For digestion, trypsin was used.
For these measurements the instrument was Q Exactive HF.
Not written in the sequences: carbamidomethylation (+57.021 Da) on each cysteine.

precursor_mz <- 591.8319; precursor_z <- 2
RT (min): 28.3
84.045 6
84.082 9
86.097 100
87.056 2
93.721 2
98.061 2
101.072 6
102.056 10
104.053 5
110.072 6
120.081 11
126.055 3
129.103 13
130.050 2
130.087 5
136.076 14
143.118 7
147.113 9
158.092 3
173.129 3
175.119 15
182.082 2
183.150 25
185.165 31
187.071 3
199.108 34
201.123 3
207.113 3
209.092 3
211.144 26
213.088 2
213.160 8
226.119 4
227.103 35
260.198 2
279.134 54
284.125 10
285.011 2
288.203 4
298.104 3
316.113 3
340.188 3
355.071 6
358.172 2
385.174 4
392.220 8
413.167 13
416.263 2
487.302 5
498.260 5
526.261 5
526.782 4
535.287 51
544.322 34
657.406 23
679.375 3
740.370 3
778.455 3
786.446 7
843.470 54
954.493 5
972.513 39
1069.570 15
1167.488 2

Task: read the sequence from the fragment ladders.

In neutral form, the 2+ precursor at m/z 591.8319 has a mass of 1181.649 Da.

The y ions, taken from the C-terminus, build up from water plus a proton (19.018):
y1 175.119: +156.101 = R
y2 288.203: +113.084 = L/I
y3 416.263: +128.060 = Q
y4 487.302: +71.039 = A
y5 544.322: +57.020 = G
y6 657.406: +113.084 = L/I
y7 786.446: +129.040 = E
y8 843.470: +57.024 = G
y9 972.513: +129.043 = E
y10 1069.570: +97.057 = P
From the last y ion to the intact peptide (MH+): 113.09 = L/I

b series read N-terminus first; origin at a proton (1.007):
b2 211.144: +210.137 = possibly L/I + P
b3 340.188: +129.044 = E

Peptide: IPEGELGAQLR | calculated mass: 1181.640 Da. The mass differences alone cannot distinguish L from I.

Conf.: 99%
Peak annotations: {"Imm-E-H2O": 84.05, "Imm-L/I": 86.10, "Imm-Q": 101.07, "Imm-E": 102.06, "y1-NH3+": 158.09, "y1+": 175.12, "a2+": 183.15, "int(EG)": 187.07, "int(PE-CO)": 199.11, "int(PE-H2O)": 209.09, "b2+": 211.14, "int(PE)": 227.10, "int(PEG)": 284.13, "y2+": 288.20, "int(EGE-H2O)": 298.10, "int(EGE)": 316.11, "b3+": 340.19, "int(PEGE)": 413.17, "y3+": 416.26, "y4+": 487.30, "y10++": 535.29, "y5+": 544.32, "y6+": 657.41, "y7+": 786.45, "y8+": 843.47, "y9+": 972.51, "y10+": 1069.57}